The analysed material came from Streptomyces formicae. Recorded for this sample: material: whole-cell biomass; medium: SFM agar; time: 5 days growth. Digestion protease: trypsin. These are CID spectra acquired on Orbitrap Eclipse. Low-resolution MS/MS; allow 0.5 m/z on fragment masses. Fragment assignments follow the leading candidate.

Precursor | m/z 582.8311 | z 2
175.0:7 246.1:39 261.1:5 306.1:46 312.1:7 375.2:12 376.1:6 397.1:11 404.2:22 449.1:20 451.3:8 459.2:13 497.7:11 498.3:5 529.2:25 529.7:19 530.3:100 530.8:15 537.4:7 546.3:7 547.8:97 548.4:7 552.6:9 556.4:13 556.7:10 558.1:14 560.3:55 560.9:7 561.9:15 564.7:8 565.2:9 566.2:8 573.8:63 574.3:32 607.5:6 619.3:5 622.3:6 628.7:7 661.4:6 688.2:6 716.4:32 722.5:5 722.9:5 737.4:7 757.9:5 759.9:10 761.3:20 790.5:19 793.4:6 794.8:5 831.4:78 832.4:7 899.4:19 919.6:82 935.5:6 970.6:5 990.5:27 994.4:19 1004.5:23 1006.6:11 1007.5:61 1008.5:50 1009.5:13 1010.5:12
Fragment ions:
175.0	y1
246.1	y2
375.2	y3
404.2	b1
546.3	a3
556.4	b3-H2O
573.8	precursor-H2O^2
661.4	b4
761.3	y7
790.5	b5
919.6	b6
990.5	b7
Leading candidate: (+304.21)-VGLSEEAR [very likely, 95%]
Calculated monoisotopic mass: 1163.6471 Da
Share of listed intensity explained: 24%
Cleavages seen: 5 of 7
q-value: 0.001
Protein: Putative ATP-binding membrane protein (KY5_2822c, A0A291Q7S5)
Observed mass: 1163.648 Da
Residues whose order the peaks leave open: G2-S4